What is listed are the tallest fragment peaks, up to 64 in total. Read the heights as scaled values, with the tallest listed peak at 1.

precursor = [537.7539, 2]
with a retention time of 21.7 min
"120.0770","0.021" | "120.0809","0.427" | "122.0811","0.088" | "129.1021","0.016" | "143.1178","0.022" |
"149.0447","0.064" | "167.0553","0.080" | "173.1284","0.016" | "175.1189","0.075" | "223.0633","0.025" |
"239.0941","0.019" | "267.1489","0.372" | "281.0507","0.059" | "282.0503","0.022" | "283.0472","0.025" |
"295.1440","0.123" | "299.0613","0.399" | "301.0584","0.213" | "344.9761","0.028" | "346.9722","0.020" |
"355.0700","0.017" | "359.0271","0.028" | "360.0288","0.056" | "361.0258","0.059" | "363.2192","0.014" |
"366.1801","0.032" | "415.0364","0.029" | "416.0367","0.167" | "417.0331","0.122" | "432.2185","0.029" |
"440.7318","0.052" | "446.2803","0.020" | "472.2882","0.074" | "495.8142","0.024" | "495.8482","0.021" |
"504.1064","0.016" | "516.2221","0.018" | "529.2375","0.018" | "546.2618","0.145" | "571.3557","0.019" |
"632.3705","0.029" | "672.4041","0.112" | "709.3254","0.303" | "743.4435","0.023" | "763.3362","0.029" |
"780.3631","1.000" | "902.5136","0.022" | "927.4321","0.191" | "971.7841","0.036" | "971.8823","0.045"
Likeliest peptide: FFAYNQER
Assignment confidence: very high, 99%
Modified residues: none; Formula: C50H67N13O14; Calculated monoisotopic mass: 1073.4930 Da; Error: +0.2 ppm; Cleavages seen: 6 of 7; Source protein: Nrap family protein (SS50377_13344, V6M083); Protein positions: 651-658; Stretches of unproven order: Q6-E7
Ions assigned: F immonium = 120.08, y1 = 175.12, a2 = 267.15, b2 = 295.14, b3 = 366.18, y3 = 432.22, y4 = 546.26, y5 = 709.33, y6-NH3 = 763.34, y6 = 780.36, y7 = 927.43

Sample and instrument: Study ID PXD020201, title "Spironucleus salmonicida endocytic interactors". The sample is from Spironucleus salmonicida. Conditions of this sample: extract: native anti-HA co-immunoprecipitation eluate. Protease: trypsin. Instrument | Orbitrap Fusion Lumos.